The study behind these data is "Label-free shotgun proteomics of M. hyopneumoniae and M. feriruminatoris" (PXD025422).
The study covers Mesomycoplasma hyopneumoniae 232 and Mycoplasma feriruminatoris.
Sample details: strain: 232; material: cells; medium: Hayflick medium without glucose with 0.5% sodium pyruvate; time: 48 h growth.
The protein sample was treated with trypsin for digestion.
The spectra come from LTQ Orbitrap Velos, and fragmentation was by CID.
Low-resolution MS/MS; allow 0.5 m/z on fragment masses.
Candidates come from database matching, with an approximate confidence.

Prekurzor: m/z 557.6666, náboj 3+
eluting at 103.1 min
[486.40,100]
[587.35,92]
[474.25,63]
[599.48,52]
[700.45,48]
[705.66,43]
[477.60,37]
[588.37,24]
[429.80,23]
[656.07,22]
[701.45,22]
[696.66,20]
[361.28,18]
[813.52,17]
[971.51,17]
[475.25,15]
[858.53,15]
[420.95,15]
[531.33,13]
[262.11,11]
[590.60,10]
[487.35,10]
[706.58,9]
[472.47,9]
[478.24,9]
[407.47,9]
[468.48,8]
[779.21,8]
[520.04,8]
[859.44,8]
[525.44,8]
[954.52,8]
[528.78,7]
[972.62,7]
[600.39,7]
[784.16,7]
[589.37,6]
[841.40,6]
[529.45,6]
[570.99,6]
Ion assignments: 486.40 -> b8²⁺, 587.35 -> y5, 474.25 -> y4, 599.48 -> b10²⁺, 700.45 -> y6, 705.66 -> y12²⁺ or b12²⁺, 588.37 -> y5 iso1, 429.80 -> b7²⁺, 656.07 -> b11²⁺, 701.45 -> y6 iso1, 696.66 -> b12-H2O²⁺ or y12-H2O²⁺, 361.28 -> y3, 813.52 -> y7, 971.51 -> b8, 475.25 -> y4 iso1, 858.53 -> b7, 420.95 -> b7-H2O²⁺, 531.33 -> b4, 262.11 -> y2 or b2, 407.47 -> y7²⁺, 779.21 -> y13²⁺, 859.44 -> b7 iso1, 954.52 -> b8-NH3, 972.62 -> b8 iso1, 841.40 -> b7-NH3, 570.99 -> y10²⁺
Peptide call: NFRIPTELLLIVDK (prob. 99%)
Elemental formula: C78H131N19O21; Calculated mass: 1669.9767 Da; Mass error: +0.8 ppm; Matched intensity: 83%; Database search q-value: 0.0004; Organism: Mesomycoplasma hyopneumoniae; Neutral mass: 1669.978 Da